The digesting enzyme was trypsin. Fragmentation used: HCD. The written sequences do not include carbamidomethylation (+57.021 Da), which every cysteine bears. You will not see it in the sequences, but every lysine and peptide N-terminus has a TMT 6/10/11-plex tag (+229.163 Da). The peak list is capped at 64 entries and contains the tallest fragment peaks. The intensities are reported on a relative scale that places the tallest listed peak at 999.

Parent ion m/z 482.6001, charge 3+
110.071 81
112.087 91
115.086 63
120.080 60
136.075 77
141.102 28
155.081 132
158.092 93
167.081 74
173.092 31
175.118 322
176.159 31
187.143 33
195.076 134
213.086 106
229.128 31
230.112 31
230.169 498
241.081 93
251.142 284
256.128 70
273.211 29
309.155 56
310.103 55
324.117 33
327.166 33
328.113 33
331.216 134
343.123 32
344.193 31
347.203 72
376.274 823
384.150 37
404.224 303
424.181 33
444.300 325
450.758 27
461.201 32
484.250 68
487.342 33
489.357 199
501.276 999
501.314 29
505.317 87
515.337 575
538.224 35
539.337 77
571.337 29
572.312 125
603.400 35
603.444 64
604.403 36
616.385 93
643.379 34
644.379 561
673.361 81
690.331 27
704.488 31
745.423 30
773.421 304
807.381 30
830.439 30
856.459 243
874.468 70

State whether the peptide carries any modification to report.
None.

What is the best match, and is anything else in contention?
TLAEETAPGTAR (prob. 0.99)

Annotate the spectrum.
m/z 112.087: imm R-17
m/z 155.081: int PG
m/z 158.092: y1-17
m/z 173.092: int TA
m/z 175.118: y1
m/z 229.128: y2-17
m/z 230.112: int GTA
m/z 230.169: intact tag
m/z 251.142: y5^2
m/z 256.128: int PGT
m/z 327.166: int TAPG
m/z 331.216: b1
m/z 347.203: y3
m/z 404.224: y4
m/z 444.300: b2
m/z 484.250: y5-17
m/z 487.342: a3
m/z 501.276: y5
m/z 515.337: b3
m/z 572.312: y6
m/z 616.385: a4
m/z 644.379: b4
m/z 673.361: y7
m/z 745.423: a5
m/z 773.421: b5
m/z 856.459: b6-18
m/z 874.468: b6

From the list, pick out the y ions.
y1, y3, y4, y5, y6 and y7.

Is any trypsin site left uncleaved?
Missed sites: 0.

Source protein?
NEDD8-activating enzyme E1 regulatory subunit (CHLRE_01g002350v5, A0A2K3E4R9), residues 415 to 426.

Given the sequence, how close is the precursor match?
The calculated value is m/z 482.5981, and the resulting error is +4.2 ppm.